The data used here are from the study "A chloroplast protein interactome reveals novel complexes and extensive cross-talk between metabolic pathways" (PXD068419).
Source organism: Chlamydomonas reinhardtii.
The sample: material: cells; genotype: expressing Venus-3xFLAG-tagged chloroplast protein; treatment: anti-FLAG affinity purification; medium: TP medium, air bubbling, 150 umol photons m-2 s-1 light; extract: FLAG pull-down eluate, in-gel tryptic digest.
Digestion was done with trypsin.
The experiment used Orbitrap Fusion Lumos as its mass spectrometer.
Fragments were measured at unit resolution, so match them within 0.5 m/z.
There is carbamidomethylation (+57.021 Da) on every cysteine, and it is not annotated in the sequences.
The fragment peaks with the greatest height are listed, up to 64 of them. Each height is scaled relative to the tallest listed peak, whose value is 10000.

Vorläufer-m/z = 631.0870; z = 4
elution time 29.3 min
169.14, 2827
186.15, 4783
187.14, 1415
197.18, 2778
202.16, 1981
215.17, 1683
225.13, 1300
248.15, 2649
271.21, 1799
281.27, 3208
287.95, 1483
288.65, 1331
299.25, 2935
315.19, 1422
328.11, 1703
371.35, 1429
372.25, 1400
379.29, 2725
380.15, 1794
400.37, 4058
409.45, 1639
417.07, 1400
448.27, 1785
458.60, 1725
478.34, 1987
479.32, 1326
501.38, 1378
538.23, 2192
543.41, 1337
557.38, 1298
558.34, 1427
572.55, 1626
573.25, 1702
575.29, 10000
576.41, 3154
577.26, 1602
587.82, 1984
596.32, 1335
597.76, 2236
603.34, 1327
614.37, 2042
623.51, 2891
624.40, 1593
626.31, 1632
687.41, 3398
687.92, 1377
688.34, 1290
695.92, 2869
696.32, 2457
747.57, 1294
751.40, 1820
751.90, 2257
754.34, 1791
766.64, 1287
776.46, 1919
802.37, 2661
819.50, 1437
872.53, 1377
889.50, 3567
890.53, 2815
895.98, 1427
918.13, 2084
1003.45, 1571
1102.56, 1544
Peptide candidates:
  GKITPEINAHLAQQMSNLPVMTK [99%]
Formula: C109H185N31O33S2
Monoisotopic mass: 2520.3192 Da
Bonds covered: 14 of 22
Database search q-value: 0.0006
Observed mass: 2520.319 Da
Identified fragments: 169.14 [b2-NH3]; 186.15 [b2]; 248.15 [y2]; 271.21 [a3]; 281.27 [b3-H2O]; 299.25 [b3]; 379.29 [y3]; 400.37 [b4]; 478.34 [y4]; 557.38 [y5-H2O or y15^3+]; 558.34 [y5-NH3]; 575.29 [y5]; 576.41 [y5 isotope]; 587.82 [b11^2+]; 614.37 [b12-H2O^2+]; 623.51 [b12^2+]; 626.31 [b6]; 687.41 [b13^2+]; 751.90 [b14^2+]; 802.37 [y7]; 872.53 [y8-NH3]; 889.50 [y8]